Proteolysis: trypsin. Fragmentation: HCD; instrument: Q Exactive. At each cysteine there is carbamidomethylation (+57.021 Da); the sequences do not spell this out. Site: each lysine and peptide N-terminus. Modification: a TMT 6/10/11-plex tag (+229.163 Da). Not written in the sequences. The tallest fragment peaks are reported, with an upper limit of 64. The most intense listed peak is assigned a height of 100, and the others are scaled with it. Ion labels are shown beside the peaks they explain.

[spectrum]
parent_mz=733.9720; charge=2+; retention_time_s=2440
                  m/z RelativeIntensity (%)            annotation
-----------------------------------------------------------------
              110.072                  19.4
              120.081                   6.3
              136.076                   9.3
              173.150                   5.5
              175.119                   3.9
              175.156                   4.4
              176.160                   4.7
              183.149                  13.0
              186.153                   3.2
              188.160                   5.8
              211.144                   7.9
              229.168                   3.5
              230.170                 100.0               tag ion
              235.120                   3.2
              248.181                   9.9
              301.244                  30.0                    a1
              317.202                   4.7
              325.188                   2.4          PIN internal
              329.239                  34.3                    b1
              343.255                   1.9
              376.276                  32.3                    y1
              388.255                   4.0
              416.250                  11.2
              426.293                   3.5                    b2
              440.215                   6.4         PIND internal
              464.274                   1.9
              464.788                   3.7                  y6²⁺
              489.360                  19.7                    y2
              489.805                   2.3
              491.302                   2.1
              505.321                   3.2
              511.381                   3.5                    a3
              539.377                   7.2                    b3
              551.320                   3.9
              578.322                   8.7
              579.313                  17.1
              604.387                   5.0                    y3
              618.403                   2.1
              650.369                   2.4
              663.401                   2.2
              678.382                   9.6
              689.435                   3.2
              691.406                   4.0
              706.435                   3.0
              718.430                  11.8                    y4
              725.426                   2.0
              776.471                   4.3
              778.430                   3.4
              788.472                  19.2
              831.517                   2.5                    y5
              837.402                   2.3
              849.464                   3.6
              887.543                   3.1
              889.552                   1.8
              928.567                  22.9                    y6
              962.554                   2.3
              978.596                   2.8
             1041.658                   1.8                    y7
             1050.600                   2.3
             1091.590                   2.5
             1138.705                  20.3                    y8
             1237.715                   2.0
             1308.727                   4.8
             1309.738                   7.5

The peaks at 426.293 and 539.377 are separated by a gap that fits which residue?
A gap of 113.084 fits leucine or isoleucine (L/I), residue mass 113.084.

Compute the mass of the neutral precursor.
1465.929 Da, obtained as 2 × (m/z − 1.00728).

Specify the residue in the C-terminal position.
It is lysine (K).

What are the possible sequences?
{"VPLPINDLK": "confident"}
Probably mixed in: SFNLSALEK [z=2] - b2 464.274, y2 505.321, y3 618.403, y5 776.471, b5 778.430, b6 849.464, y6 889.552, b7 962.554, b8 1091.590